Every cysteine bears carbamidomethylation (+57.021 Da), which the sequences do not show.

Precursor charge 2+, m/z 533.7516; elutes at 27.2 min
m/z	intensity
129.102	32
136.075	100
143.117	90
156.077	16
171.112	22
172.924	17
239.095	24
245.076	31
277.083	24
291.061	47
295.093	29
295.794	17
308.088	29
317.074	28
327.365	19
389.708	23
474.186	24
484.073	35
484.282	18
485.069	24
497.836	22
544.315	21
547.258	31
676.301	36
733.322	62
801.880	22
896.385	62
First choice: AVYGEGEWR (confident, 99%)
PTMs: none | Precursor mass error: +0.6 ppm | Matched intensity: 45% | Bond coverage: 4 of 8 | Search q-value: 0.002 | Neutral mass: 1065.489 Da
Fragment matches:
Y immonium: 136.08
a2: 143.12
b2: 171.11
y4: 547.26
y5: 676.30
y6: 733.32
y7: 896.39

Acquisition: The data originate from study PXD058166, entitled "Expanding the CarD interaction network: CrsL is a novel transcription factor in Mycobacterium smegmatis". The sample originates from Mycolicibacterium smegmatis. Recorded for this sample: material: cells; genotype: CarD-FLAG; treatment: anhydrotetracycline induction; dose: 1 ng/mL anhydrotetracycline; time: stationary phase (24 h); medium: Middlebrook 7H9 with 0.2% glycerol and 0.05% Tween 80; extract: anti-FLAG immunoprecipitation eluate. Proteins were proteolysed with trypsin. These are HCD spectra acquired on Orbitrap Fusion Lumos.